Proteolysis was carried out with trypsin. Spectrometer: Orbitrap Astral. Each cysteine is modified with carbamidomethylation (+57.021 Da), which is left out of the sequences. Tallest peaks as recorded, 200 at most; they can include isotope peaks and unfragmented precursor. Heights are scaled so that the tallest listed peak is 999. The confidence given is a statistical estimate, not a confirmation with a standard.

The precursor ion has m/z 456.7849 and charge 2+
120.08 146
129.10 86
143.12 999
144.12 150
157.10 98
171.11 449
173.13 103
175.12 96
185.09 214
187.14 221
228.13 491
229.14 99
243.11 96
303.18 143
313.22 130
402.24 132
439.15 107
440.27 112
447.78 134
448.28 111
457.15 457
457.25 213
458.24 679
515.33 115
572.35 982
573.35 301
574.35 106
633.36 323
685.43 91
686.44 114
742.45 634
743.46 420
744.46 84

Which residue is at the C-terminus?
That is arginine (R).

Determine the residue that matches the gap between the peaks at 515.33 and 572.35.
The match is glycine (G): gap 57.02, residue mass 57.02.

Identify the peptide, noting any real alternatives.
GLGLGLVQR - 99%

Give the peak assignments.
143.12,a2
144.12,a2 M+1
171.11,b2
175.12,y1
228.13,b3
229.14,b3 M+1
303.18,y2
402.24,y3
447.78,p-H2O²⁺
448.28,p-H2O²⁺ M+1
515.33,y4
572.35,y5
573.35,y5 M+1
685.43,y6
742.45,y7
743.46,y7 M+1
744.46,y7 M+2

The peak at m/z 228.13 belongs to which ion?
The ion b3 gives the peak at m/z 228.13; it corresponds to the first 3 residues (GLG), charge 1+.

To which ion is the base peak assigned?
m/z 143.12 is assigned as a2, that is, the first 2 residues (GL), charge 1+, minus CO.

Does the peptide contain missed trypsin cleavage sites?
Zero.

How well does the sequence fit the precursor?
Computed m/z 456.7849, giving 0.0 ppm error.